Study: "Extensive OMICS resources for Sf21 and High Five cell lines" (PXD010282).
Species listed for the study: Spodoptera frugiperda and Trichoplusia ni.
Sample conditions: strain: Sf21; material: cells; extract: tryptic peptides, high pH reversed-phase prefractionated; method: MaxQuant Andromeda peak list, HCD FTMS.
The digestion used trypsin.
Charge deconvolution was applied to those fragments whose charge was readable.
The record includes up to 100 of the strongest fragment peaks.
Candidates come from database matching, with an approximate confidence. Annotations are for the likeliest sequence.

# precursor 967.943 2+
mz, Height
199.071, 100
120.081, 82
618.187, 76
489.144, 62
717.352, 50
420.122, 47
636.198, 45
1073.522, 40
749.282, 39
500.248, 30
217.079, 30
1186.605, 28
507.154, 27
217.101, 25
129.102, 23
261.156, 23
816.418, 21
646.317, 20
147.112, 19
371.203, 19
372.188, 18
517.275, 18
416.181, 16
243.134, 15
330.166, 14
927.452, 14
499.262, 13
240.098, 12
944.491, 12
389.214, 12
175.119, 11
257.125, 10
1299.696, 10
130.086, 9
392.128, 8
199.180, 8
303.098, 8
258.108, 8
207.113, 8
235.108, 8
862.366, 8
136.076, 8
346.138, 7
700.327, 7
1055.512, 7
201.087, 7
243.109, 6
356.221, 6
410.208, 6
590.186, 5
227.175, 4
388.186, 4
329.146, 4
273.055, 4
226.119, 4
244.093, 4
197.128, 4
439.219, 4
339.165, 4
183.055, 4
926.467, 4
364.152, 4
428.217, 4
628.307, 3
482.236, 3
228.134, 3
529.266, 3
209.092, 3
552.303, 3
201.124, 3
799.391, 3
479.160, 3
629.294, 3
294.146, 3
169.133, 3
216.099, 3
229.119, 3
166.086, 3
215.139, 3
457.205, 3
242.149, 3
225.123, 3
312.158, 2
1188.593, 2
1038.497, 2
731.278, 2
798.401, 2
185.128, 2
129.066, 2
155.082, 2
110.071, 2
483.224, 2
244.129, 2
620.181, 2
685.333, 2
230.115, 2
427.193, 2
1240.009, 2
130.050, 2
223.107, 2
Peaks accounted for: 147.112 = y1 +K | 261.156 = y2 +N | 389.214 = y3 +Q | 517.275 = y4 +Q | 646.317 = y5 +E | 717.352 = y6 +A | 816.418 = y7 +V | 1073.522 = y9 +EQ | 1186.605 = y10 +L | 1299.696 = y11 +L | 273.055 = b2 +C[+39.9949]E | 420.122 = b3 +F | 507.154 = b4 +S | 636.198 = b5 +E | 749.282 = b6 +L | 862.366 = b7 +L | 129.102 = y1-H2O | 130.086 = y1-NH3 | 244.129 = y2-NH3 | 371.203 = y3-H2O | 372.188 = y3-NH3 | 499.262 = y4-H2O | 500.248 = y4-NH3 | 628.307 = y5-H2O | 629.294 = y5-NH3 | 700.327 = y6-NH3 | 799.391 = y7-NH3 | 926.467 = y8-H2O | 927.452 = y8-NH3 | 1055.512 = y9-H2O | 489.144 = b4-H2O | 618.187 = b5-H2O | 731.278 = b6-H2O | 392.128 = a3 | 479.160 = a4 | 199.180 = int. LL-CO | 201.087 = int. AE | 207.113 = int. FS-CO | 215.139 = int. EL-CO | 225.123 = int. EL-H2O | 227.175 = int. LL | 228.134 = int. QV | 230.115 = int. EQ-CO | 235.108 = int. FS | 240.098 = int. EQ-H2O | 243.109 = int. QN | 243.134 = int. EL | 257.125 = int. QQ | 258.108 = int. EQ | 312.158 = int. SEL-H2O | 329.146 = int. AEQ | 330.166 = int. SEL | 346.138 = int. EFS-H2O | 356.221 = int. ELL | 364.152 = int. EFS | 428.217 = int. EQVA | 457.205 = int. AEQQ | 120.081 = Imm-F
Candidates, best first:
  C[+39.9949]EFSELLEQVAEQQNK (prob. 75%)
  other (prob. 25%)
Measured neutral mass: 1933.871 Da